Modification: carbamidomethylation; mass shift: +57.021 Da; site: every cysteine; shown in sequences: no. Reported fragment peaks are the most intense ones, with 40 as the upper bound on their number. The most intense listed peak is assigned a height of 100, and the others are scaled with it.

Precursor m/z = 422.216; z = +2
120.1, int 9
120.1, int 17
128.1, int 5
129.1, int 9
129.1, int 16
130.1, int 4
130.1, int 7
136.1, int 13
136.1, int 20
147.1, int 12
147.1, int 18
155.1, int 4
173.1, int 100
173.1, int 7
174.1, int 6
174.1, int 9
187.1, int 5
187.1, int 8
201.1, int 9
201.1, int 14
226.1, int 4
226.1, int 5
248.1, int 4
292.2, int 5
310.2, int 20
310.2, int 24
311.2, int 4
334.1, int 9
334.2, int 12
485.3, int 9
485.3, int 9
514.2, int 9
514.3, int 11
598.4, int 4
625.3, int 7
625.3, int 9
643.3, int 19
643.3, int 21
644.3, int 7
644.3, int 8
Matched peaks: 147.1 = y1 | 310.2 = y2 | 514.3 = y4 | 643.3 = y5 | 201.1 = b2 | 129.1 = y1-18 | 292.2 = y2-18 | 625.3 = y5-18 | 173.1 = a2 | 120.1 = imm(F) | 136.1 = imm(Y) | 644.3 = y5 M+1
Top hit: TVEGFYK
Match probability: 95%
Next best: n/a
Modifications: none | Chemical formula: C40H58N8O12 | Calculated monoisotopic mass: 842.4174 Da | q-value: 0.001 | Residues whose order the peaks leave open: T1-V2, G4-F5

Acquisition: Protease for the digest: trypsin. The experiment used Orbitrap Fusion Lumos as its mass spectrometer. The fragment scans are low resolution (about ±0.5 m/z).